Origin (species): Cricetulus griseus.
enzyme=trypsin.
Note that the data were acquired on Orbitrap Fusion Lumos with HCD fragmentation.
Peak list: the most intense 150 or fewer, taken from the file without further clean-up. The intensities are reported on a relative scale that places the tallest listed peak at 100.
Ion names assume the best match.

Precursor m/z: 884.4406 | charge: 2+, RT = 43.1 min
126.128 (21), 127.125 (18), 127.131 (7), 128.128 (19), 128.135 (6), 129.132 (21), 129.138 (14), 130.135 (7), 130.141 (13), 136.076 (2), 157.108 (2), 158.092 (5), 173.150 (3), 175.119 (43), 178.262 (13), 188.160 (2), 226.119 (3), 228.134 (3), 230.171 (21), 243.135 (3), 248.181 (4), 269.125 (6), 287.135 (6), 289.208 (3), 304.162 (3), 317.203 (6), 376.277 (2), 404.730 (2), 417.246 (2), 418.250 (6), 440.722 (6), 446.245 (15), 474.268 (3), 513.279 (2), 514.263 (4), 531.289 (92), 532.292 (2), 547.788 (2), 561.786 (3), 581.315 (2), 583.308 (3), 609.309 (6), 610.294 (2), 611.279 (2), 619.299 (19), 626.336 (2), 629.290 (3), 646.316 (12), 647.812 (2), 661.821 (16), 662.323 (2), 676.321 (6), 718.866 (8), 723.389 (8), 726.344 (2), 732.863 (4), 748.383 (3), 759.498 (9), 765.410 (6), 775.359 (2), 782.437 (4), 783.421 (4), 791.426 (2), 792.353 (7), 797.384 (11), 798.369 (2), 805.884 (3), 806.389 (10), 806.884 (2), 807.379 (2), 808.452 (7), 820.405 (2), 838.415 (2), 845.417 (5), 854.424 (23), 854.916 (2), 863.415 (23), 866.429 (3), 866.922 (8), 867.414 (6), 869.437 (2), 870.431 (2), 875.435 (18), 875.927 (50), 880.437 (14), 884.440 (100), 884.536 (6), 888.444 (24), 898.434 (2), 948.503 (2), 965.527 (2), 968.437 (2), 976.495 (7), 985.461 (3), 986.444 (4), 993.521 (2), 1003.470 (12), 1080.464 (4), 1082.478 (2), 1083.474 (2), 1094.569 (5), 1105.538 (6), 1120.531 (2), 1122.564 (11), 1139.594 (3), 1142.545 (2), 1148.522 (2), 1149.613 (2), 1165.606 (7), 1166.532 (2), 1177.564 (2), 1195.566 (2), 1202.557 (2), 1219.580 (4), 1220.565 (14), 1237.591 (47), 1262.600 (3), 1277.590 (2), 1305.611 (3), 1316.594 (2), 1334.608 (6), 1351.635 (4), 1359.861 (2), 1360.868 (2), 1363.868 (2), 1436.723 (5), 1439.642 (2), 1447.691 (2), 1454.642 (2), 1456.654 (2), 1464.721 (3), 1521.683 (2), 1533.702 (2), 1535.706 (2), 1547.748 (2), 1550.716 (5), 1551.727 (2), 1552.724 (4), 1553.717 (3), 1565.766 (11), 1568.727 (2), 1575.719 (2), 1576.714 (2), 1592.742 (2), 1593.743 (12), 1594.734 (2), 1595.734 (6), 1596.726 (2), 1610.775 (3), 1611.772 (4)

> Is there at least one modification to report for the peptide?
Yes, the peptide carries a TMT 6/10/11-plex tag on the N-terminus.

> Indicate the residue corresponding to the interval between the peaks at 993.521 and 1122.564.
The gap amounts to 129.043; the matching residue is glutamate (E) at residue mass 129.043.

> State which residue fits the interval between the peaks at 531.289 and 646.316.
Measured gap 115.027 versus residue mass 115.027: a match to aspartate (D).

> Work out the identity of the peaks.
parent++ at 884.440; y5 at 531.289; parent-NH3++ at 875.927; b8 at 1237.591; y1 at 175.119; y8 at 888.444; b5-NH3 at 863.415; tag ion at 230.171; tag reporter at 126.128; tag reporter at 129.132; b8++ at 619.299; tag reporter at 128.128; tag reporter at 127.125; parent-H2O++ at 875.435; y11++ at 661.821; b2 at 446.245; b8-NH3 at 1220.565; b5 at 880.437; tag reporter at 129.138; tag reporter at 130.141; y9 at 1003.470; y6 at 646.316; b7 at 1122.564; b12++ at 797.384; b6-NH3 at 976.495; tag reporter at 127.131; tag reporter at 130.135; tag reporter at 128.135; b4 at 765.410; b10-NH3 at 1334.608; b3 at 609.309; b10++ at 676.321; y2-NH3 at 287.135; a2 at 418.250; b1 at 317.203; b7-NH3 at 1105.538; a11 at 1436.723; y1-NH3 at 158.092; a7 at 1094.569; y5-NH3 at 514.263; b8-H2O at 1219.580; b11++ at 732.863; y9-NH3 at 986.444; b10 at 1351.635; y9-H2O at 985.461; y6-NH3 at 629.290; b4-NH3 at 748.383; a1 at 289.208; y11-NH3 at 1305.611; b7++ at 561.786; y2 at 304.162; y4 at 474.268; int. GGL at 228.134; b11 at 1464.721; int. LE at 243.135; a3 at 581.315; y5-H2O at 513.279; b8-H2O++ at 610.294; y10-NH3 at 1142.545; b9-NH3 at 1277.590; y3 at 417.246; y7 at 775.359; y12++ at 726.344; y1-H2O at 157.108; imm Y at 136.076; a6 at 965.527; b11-NH3 at 1447.691; y5 isotope at 532.292; b9++ at 647.812; b6 at 993.521; y11++ isotope at 662.323

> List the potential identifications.
[TMT6plex]-SEYRDLEDGGLER
Conf.: 99%

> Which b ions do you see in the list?
b1, b2, b3, b4, b5, b6, b7, b8, b9, b10, b11 and b12.